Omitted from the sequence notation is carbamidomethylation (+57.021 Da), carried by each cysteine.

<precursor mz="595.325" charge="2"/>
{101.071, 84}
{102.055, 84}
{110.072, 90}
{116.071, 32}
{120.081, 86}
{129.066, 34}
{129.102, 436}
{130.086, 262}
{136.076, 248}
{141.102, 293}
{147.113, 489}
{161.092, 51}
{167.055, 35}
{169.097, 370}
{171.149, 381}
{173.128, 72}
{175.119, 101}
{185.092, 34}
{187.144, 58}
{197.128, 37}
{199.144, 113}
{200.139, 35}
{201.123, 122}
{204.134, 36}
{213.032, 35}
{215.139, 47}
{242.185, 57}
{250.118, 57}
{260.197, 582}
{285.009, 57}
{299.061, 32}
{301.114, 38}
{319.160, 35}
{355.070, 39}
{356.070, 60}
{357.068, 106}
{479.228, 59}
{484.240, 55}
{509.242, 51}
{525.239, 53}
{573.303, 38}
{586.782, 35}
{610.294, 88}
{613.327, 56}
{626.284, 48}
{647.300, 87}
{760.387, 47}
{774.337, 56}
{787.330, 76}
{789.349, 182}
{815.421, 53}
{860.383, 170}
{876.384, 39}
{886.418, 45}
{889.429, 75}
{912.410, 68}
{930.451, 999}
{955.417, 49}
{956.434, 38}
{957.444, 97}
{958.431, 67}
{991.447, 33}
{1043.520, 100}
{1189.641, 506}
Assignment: TSEVRIEDIK
Conf.: very likely, 90%
Modifications: none
Elemental formula: C50H88N14O19
Share of listed intensity explained: 46%
Neutral mass: 1188.635 Da
Ions assigned:
- 147.113: y1
- 260.197: y2
- 573.303: b5
- 815.421: b7
- 930.451: b8
- 1043.520: b9
- 129.102: y1-18
- 130.086: y1-17
- 242.185: y2-18
- 161.092: a2
- 1189.641: precursor
- 102.055: imm. E

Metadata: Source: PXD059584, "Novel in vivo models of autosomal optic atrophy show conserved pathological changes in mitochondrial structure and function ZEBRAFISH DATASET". The origin of the sample is Danio rerio. The study tests how loss of Opa1, the gene behind autosomal optic atrophy, affects mitochondrial proteins in vivo, using zebrafish opa1 crispant larvae. Heads of opa1 crispant and buffer-injected control larvae at about 123 hours post fertilisation were compared by label-free proteomics. Experimental condition: material: larval heads. Proteins were digested with trypsin. Note that the instrument was Q Exactive. Peaks come from MaxQuant's processed lists, in which most multiply charged fragments are given as 1+.